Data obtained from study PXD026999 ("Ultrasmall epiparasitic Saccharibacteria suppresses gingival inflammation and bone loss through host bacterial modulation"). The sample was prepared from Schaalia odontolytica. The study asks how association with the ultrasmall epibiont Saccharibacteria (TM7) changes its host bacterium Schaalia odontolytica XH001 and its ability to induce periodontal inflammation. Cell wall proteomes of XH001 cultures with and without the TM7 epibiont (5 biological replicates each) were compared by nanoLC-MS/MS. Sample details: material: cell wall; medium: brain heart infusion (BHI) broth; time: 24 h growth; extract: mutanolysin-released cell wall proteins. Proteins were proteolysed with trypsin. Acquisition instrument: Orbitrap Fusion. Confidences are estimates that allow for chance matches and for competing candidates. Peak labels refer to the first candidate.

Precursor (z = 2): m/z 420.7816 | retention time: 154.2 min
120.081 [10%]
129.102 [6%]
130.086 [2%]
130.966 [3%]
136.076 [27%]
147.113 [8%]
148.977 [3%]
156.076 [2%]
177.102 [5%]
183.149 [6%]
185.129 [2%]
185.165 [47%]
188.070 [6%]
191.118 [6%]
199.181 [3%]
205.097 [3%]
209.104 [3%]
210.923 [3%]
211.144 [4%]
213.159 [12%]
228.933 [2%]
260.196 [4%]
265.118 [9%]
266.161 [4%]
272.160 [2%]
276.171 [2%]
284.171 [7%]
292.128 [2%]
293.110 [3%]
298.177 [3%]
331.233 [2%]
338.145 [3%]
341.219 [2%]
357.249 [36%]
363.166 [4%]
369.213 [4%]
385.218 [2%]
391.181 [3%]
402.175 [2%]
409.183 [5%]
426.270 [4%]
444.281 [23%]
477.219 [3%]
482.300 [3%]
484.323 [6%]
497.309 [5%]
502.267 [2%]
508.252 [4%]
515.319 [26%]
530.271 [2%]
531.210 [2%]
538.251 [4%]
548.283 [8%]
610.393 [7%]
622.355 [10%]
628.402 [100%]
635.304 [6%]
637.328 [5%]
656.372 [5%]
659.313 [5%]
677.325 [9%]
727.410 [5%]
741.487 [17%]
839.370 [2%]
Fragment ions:
147.113: y1
260.196: y2
357.249: y3
444.281: y4
515.319: y5
628.402: y6
741.487: y7
213.159: b2
129.102: y1-H2O
130.086: y1-NH3
426.270: y4-H2O
497.309: y5-H2O
610.393: y6-H2O
185.165: a2
183.149: int(PI-CO)
185.129: int(IA)
211.144: int(PI)
272.160: int(IAS)
298.177: int(SPI)
369.213: int(IASP)
Sequence: VIIASPIK
ID confidence: confident, 99%
Mods: none
Calculated monoisotopic mass: 839.5480 Da
Cleavages seen: 7 of 7
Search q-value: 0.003
Protein match: Large ribosomal subunit protein bL9 (rplI, A0A0V8RZ27)
Observed mass: 839.549 Da
Order taken from the database: none